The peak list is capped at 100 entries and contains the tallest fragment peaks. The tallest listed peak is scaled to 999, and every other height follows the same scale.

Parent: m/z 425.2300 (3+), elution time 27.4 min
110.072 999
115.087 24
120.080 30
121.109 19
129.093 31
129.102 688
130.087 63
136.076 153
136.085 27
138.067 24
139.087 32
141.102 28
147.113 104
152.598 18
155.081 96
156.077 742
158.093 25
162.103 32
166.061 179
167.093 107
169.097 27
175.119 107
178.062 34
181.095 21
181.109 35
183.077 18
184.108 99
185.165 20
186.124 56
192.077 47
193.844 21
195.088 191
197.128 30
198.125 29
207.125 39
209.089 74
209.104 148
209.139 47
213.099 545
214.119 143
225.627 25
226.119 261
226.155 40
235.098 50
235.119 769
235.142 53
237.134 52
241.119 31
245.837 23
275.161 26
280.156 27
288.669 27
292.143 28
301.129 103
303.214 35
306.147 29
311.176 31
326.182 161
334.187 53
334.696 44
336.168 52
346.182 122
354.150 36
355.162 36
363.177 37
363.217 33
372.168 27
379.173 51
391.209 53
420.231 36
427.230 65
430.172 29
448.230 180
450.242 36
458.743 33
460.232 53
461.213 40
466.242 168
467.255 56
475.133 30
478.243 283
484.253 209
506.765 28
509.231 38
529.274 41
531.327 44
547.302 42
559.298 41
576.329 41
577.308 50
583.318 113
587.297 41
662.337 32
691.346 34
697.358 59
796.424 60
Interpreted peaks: y1+ +H (156.08); y2+ +G (213.10); y3+ +I (326.18); y4+ +T (427.23); y4++ (214.12); y5+ +G (484.25); y6+ +V (583.32); y7+ +N (697.36); y8+ +V (796.42); y9++ +H (467.26); b4+ (478.24); b5+ +V (577.31); b6+ +N (691.35); b6++ (346.18); y1-H2O+ (138.07); y2-H2O+ (195.09); y5-H2O+ (466.24); y9-NH3++ (458.74); y10-H2O++ (506.77); b2-H2O+ (226.12); b4-H2O+ (460.23); b4-NH3+ (461.21); b5-H2O+ (559.30); b5-H2O++ (280.16); internal PH-CO (207.13); internal HV-CO (209.14); internal KP (226.16); internal PH (235.12); internal HV (237.13); internal PHV (334.19); internal KPH (363.22); internal PHVN (448.23); internal PHVNV (547.30); imm(H) (110.07)
Top hit: DKPHVNVGTIGH
Match probability: 90%
Mods: none
Calculated monoisotopic mass: 1272.6575 Da
Precursor error: +8.4 ppm
Explained intensity: 62%
Bonds covered: 9 of 11
Organism: Homo sapiens
Order taken from the database: D1-P3

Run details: The specimen is from Homo sapiens. Precursor fragmentation: HCD.